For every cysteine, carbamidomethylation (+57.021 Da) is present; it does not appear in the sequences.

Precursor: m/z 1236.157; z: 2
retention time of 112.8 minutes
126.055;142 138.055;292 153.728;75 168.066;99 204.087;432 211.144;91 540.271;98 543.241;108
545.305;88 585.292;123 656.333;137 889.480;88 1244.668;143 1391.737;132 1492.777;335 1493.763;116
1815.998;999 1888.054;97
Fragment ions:
  545.305 y4
  889.480 y8
  1244.668 y11
  1391.737 y12
  1492.777 y13
  1815.998 y16
  585.292 b6
  656.333 b7
  211.144 PL internal
Peptide candidates:
* ALEEAAAPLITFLQNSSAVQELR (highly likely, 90%)
Modified residues: none
Formula: C109H179N29O36
Calculated monoisotopic mass: 2470.3068 Da
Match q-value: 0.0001
Precursor neutral mass: 2470.299 Da

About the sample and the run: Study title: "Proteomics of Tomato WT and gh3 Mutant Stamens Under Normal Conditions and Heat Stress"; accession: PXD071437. Organism: Solanum lycopersicum. Recorded for this sample: strain: Micro-Tom; material: stamens from 10 mm floral buds. Protein cleavage by trypsin. Measured on Q Exactive.